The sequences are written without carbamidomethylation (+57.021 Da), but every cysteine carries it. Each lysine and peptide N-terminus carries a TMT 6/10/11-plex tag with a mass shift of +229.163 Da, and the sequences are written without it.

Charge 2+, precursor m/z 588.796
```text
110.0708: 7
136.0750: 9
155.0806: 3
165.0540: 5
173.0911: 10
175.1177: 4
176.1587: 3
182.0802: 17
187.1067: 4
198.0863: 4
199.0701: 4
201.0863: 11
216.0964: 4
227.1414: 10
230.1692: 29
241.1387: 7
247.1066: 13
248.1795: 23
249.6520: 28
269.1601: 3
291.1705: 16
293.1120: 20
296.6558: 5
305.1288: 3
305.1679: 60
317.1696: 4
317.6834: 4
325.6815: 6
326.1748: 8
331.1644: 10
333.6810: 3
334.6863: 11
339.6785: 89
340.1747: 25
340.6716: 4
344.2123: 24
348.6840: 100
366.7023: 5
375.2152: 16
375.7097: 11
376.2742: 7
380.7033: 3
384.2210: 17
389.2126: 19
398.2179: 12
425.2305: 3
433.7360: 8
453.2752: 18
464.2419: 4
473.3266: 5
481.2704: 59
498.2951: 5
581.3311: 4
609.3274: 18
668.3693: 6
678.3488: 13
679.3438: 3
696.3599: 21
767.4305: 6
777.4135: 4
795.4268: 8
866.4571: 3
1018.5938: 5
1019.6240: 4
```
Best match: NHQSVAEY (near certain)
Elemental formula: C48[13C]4H78N13[15N]O17 | Calculated mass: 1175.5774 Da | Intensity explained: 61% | Cleavages seen: 7 of 7 | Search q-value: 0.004 | Source protein: Dihydropyrimidinase-related protein 3 (Dpysl3, Q62188) | Observed mass: 1175.577 Da
Ions assigned: {"182.0802": "y1", "344.2123": "b1", "481.2704": "b2", "609.3274": "b3", "696.3599": "b4", "348.6840": "b4²⁺", "795.4268": "b5", "398.2179": "b5²⁺", "866.4571": "b6", "433.7360": "b6²⁺", "293.1120": "y2-H2O", "464.2419": "b2-NH3", "678.3488": "b4-H2O", "339.6785": "b4-H2O²⁺", "777.4135": "b5-H2O", "389.2126": "b5-H2O²⁺", "453.2752": "a2", "581.3311": "a3", "668.3693": "a4", "767.4305": "a5", "173.0911": "int. AE-CO", "187.1067": "int. SV", "198.0863": "int. QS-H2O", "201.0863": "int. AE", "216.0964": "int. QS", "110.0708": "immonium H", "136.0750": "immonium Y", "230.1692": "cleaved tag"}

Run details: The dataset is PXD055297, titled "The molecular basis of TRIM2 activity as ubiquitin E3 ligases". Organisms in this study: Homo sapiens and Mus musculus. Conditions of this sample: method: TMT isobaric labelling, high pH reversed-phase fractionation, nanoLC-MS/MS DDA; fraction: fraction 3. The proteins underwent trypsin digestion. Method used for fragmentation: HCD.